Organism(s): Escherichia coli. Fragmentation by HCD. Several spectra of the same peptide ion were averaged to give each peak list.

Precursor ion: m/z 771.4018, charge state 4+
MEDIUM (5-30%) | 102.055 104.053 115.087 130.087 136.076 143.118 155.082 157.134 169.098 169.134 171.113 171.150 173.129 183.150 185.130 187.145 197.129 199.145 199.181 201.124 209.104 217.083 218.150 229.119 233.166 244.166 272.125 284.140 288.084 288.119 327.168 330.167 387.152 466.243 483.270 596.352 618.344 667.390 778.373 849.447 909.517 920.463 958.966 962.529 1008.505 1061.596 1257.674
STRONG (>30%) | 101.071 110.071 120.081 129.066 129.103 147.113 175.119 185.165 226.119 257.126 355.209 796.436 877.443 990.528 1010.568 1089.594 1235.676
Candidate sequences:
#1 GAQATDIVVLVVAADDGVMPQTIEAIQHAK with a sodium ion in place of a proton (+21.982 Da) (unlocalised) [secure, 99%]
Source protein: Translation initiation factor IF-2 (infB, P0A705)
Position in protein: 458-487
Species: Escherichia coli
Ion assignments: {"a2+": 101.071, "immonium E": 102.055, "immonium M": 104.053, "immonium H": 110.071, "b2+": 129.066, "y1-H2O+": 129.103, "y1-NH3+": 130.087, "internal VA-CO": 143.118, "y1+": 147.113, "internal AI-CO": 157.134, "internal VA": 171.113, "internal VV-CO": 171.150, "internal AI": 185.130, "internal VV": 199.145, "y2-NH3+": 201.124, "internal HA": 209.104, "y2+": 218.150, "internal PQ": 226.119, "b3+": 257.126, "internal DGV": 272.125, "internal DDG": 288.084, "internal PQT": 327.168, "y3+": 355.209, "internal DDGV": 387.152, "y4-NH3+": 466.243, "y4+": 483.270, "y5+": 596.352, "y11++": 618.344, "y6+": 667.390, "b8+": 778.373, "y7+": 796.436, "a9+": 849.447, "b9+": 877.443, "y8+": 909.517, "a10+": 962.529, "b10+": 990.528, "y9+": 1010.568, "a11+": 1061.596, "b11+": 1089.594, "y11+": 1235.676}